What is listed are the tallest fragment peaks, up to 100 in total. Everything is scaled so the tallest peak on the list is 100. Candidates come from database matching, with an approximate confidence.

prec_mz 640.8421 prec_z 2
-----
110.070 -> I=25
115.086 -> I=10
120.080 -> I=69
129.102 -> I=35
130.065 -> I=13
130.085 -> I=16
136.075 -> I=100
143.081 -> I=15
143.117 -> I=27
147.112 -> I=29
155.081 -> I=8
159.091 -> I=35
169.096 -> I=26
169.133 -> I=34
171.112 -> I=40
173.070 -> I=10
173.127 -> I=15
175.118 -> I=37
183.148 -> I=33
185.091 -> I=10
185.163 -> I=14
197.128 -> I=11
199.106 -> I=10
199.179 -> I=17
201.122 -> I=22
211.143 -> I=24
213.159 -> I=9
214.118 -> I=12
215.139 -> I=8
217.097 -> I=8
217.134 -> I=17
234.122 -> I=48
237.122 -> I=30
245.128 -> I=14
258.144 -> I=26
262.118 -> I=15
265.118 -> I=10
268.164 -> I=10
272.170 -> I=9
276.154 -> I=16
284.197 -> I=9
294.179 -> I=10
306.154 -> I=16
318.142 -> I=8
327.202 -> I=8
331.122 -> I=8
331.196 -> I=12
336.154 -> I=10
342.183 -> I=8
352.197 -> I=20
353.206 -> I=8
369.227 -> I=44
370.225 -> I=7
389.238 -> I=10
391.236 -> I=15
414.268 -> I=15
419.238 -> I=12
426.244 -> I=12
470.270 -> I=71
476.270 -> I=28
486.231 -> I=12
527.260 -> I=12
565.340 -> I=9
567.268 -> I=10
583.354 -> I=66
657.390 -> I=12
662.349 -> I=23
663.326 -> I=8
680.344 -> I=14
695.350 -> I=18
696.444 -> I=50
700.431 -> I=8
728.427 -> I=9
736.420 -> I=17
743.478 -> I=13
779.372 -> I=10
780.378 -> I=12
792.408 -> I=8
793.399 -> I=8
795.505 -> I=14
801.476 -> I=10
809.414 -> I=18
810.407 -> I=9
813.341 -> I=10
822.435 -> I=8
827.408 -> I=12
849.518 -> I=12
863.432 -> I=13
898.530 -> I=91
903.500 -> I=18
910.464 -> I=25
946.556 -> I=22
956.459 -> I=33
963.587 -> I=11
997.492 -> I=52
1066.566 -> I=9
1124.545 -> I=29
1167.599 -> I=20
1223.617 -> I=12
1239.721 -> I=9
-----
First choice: LGISTFWSLEK
Est. probability: 0.99
Chemical formula: C61H93N13O17 | Monoisotopic mass: 1279.6812 Da | Bonds covered: 10 of 10 | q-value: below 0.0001 | From protein: Kinesin-like protein KIF14 (KIF14, Q15058) | Residues: 1132-1142 | Residues the ladder does not order: none
Fragment assignments:
immonium F: 120.080
y1-H2O: 129.102
y1-NH3: 130.085
a2: 143.117
y1: 147.112
immonium W: 159.091
b2: 171.112
y2-H2O: 258.144
y2: 276.154
b3: 284.197
int STF-H2O: 318.142
int STF: 336.154
y3: 389.238
y4: 476.270
y5: 662.349
y6: 809.414
y7: 910.464
y8: 997.492
y10: 1167.599

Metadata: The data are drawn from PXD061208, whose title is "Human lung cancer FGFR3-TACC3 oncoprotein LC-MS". Biological source: Homo sapiens. Sample details: strain: A549; material: cell lysate immunoprecipitate; extract: anti-FLAG immunoprecipitation. The proteins underwent trypsin digestion. Precursors were fragmented using HCD; instrument: Orbitrap Exploris 480.